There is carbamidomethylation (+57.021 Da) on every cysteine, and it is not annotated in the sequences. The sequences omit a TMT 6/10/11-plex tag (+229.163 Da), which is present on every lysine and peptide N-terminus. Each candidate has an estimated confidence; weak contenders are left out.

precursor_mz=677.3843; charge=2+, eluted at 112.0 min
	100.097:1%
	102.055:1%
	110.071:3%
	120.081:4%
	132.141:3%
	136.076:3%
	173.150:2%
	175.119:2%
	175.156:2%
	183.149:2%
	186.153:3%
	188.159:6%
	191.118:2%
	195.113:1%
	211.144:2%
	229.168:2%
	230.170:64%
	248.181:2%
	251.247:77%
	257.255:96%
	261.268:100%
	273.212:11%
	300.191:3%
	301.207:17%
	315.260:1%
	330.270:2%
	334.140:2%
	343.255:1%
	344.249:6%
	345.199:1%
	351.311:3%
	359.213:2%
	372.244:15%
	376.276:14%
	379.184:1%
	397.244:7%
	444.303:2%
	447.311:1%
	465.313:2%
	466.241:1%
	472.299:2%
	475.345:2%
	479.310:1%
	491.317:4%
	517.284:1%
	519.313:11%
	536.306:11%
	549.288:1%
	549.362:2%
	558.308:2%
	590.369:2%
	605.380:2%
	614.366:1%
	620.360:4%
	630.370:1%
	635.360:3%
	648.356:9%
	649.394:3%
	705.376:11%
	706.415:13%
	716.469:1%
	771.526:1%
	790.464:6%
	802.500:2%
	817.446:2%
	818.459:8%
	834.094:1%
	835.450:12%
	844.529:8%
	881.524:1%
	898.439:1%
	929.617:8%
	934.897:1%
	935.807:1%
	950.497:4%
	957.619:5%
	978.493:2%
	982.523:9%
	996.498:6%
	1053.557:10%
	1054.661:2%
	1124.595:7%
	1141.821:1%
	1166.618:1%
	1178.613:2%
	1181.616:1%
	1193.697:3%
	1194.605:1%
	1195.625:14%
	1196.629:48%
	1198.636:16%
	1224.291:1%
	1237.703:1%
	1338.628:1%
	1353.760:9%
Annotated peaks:
Imm-E: 102.055
Imm-F: 120.081
intact tag: 230.170
a1: 273.212
b1: 301.207
internal-FEG: 334.140
a2: 344.249
y4-NH3++: 345.199
b2: 372.244
y1: 376.276
a3: 491.317
b3: 519.313
y2: 536.306
a4: 620.360
b4: 648.356
y3: 649.394
b5: 705.376
y4: 706.415
a6: 790.464
y5-H2O: 817.446
b6: 818.459
y5: 835.450
a7: 950.497
b7: 978.493
y6: 982.523
y7: 1053.557
prec: 1353.760
Peptide candidates:
#1 AAFEGLCK (prob. 99%)
Modifications: only the fixed ones
Formula: C55[13C]8H102N12[15N]2O16S
Monoisotopic mass: 1352.7528 Da
Precursor mass error: +0.9 ppm
Observed mass: 1352.754 Da
Order not shown by the fragments: none

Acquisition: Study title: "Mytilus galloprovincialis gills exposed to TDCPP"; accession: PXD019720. The biological source of the sample is Mytilus galloprovincialis. Sample conditions: run type: fraction series; material: gills; mixed conditions: control, solvent control (acetone) and TDCPP 10 µg/L at 7 and 28 days; extract: high pH reversed-phase peptide fraction; fraction: fraction 5. Proteins were digested with trypsin. The instrument was LTQ Orbitrap Elite.